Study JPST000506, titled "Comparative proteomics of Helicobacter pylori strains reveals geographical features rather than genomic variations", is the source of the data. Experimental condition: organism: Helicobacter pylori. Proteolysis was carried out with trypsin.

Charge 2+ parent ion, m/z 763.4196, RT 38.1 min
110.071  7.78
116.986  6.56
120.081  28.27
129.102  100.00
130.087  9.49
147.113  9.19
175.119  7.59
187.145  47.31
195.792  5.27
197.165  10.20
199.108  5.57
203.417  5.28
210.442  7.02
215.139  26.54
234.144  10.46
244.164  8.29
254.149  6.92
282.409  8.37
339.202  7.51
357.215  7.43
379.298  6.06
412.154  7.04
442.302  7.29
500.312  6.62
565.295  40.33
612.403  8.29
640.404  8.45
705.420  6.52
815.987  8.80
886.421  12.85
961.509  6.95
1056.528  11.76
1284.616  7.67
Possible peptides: {"KLDLGIFSSPFSSK": "very likely, 90%"}
Modifications: none
Elemental formula: C71H112N16O21
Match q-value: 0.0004
Peaks accounted for: 120.081 (immonium F) | 129.102 (y1-18) | 130.087 (y1-17) | 147.113 (y1) | 234.144 (y2) | 339.202 (b3-18) | 357.215 (b3) | 565.295 (y5) | 612.403 (a6) | 640.404 (b6) | 886.421 (y8) | 1056.528 (y10)